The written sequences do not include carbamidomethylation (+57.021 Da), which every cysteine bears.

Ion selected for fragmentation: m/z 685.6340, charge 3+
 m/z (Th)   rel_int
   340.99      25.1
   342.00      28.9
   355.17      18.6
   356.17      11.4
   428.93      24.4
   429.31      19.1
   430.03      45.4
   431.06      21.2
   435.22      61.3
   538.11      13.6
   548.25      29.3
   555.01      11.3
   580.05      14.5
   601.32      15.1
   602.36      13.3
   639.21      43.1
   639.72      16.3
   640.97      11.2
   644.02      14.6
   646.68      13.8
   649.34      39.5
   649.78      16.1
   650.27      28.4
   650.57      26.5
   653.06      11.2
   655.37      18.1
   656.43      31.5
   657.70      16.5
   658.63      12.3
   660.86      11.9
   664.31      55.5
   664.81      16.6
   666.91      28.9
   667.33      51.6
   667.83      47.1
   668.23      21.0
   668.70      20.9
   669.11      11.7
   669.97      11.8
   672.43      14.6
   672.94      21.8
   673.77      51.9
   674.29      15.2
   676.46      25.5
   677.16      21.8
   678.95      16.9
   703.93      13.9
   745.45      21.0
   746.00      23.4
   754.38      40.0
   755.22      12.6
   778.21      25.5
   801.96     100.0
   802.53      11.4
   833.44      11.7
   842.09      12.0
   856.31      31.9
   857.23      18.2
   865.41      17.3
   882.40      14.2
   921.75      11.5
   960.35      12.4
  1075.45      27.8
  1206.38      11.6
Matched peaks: y3 (435.22), y4 (548.25), y5 (649.34), b8 (960.35), b9 (1075.45), b11++ (639.21), b12++ (703.93), b13++ (754.38), b13-H2O++ (745.45), b14-H2O++ (801.96), b9++ or b5-NH3 (538.11)
Putative peptide: YYGGNEYIDMAETLCQK
Match probability: 99%
Calculated mass: 2053.8761 Da
Precursor error: +2.0 ppm
Share of listed intensity explained: 27%

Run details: The sample derives from Arabidopsis thaliana. The study searches for proteins interacting with ARGONAUTE 1 (AGO1) in Arabidopsis seedlings grown under copper deficiency or copper sufficiency. Twin-Strep-tagged AGO1 complexes from independent transgenic lines were affinity purified and identified by tandem MS, with a TST-GFP line as a control for nonspecific binding. Sample details: strain: Col-0; material: seedlings; time: 12 days growth; extract: Strep-Tactin affinity purification of TST-AGO1 complexes. Cleavage enzyme: trypsin. Acquired on Orbitrap Fusion with CID. MS2 resolution: low (0.5 m/z tolerance).